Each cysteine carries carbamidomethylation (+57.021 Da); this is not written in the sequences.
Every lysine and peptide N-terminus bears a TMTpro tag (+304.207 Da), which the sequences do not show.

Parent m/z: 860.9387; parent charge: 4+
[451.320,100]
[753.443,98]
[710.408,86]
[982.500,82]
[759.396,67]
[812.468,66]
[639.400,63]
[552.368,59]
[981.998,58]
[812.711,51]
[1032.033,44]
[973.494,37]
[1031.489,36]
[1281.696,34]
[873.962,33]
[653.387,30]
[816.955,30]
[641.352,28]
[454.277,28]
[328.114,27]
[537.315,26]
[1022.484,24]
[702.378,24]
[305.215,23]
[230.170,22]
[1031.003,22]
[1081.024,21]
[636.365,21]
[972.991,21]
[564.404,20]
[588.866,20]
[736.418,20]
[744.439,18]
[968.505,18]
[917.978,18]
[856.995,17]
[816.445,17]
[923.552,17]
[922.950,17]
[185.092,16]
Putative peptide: GKLS[+79.9663]AEENPDDSEVPSSSGINSTK
Est. probability: 0.99
PTMs: phosphorylation on S4 | Calculated monoisotopic mass: 3439.7177 Da | Error: +2.3 ppm | Bond coverage: 9 of 23 | Protein: General transcription factor 3C polypeptide 3 (GTF3C3, Q9Y5Q9) | Residues: 40-63 | Protein's organism: Homo sapiens | Order not fixed by the main ion series: G1-E7, P9-D11, S12-V14, P15-S18, G19-I20
Fragment assignments:
185.092	int PS
305.215	cleaved tag
328.114	int PDD
451.320	y1
552.368	y2
588.866	b6-H3PO4++
639.400	y3
641.352	y10++
653.387	b7-H3PO4++
702.378	b7++
710.408	b8-H3PO4++
736.418	y4-NH3
753.443	y4
759.396	b8++
816.445	b10-H3PO4++
873.962	b11-H3PO4++
922.950	b11++
923.552	y6
981.998	b13-H3PO4++
982.500	b13-H3PO4++ isotope
1281.696	y10

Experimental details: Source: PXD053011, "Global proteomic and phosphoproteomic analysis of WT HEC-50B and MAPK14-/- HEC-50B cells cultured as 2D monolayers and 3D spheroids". organism=Homo sapiens. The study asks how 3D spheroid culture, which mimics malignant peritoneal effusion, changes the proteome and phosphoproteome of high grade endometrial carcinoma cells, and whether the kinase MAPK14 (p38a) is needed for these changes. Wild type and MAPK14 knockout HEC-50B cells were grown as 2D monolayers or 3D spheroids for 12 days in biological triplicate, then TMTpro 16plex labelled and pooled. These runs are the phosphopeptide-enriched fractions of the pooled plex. The peptides result from digestion with trypsin. Instrument = Orbitrap Exploris 480; fragmentation = HCD.